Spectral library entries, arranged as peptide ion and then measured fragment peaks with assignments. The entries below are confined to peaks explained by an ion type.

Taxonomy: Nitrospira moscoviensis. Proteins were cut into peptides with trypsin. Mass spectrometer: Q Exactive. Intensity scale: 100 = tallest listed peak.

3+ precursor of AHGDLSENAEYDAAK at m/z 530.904
129.102 (rel. 100) = y1-H2O
130.085 (rel. 12) = y1-NH3
136.075 (rel. 15) = imm. Y
147.112 (rel. 28) = y1
181.107 (rel. 5) = a2
200.138 (rel. 7) = y2-H2O
201.122 (rel. 8) = y2-NH3
209.102 (rel. 24) = b2
218.149 (rel. 14) = y2
266.123 (rel. 6) = b3
289.185 (rel. 20) = y3
350.134 (rel. 8) = int YDA
381.150 (rel. 19) = b4
404.212 (rel. 16) = y4
494.234 (rel. 16) = b5
563.256 (rel. 18) = b6-H2O
567.274 (rel. 32) = y5
581.267 (rel. 5) = b6
678.306 (rel. 8) = y6-H2O
692.297 (rel. 7) = b7-H2O
696.317 (rel. 20) = y6
710.309 (rel. 7) = b7
767.354 (rel. 8) = y7
824.351 (rel. 7) = b8
Chance of being right: 99%

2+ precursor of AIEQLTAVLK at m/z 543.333
84.045 (rel. 13) = imm. E-H2O
84.082 (rel. 28) = imm. K-NH3
86.097 (rel. 100) = imm. L/I
101.072 (rel. 12) = imm. Q
102.056 (rel. 8) = imm. E
129.103 (rel. 41) = y1-H2O
130.087 (rel. 9) = y1-NH3
147.113 (rel. 14) = y1
157.134 (rel. 47) = a2
185.129 (rel. 15) = b2
260.197 (rel. 7) = y2
359.266 (rel. 4) = y3
430.303 (rel. 4) = y4
531.353 (rel. 6) = y5
644.435 (rel. 5) = y6
901.532 (rel. 4) = y8
Chance of being right: 99%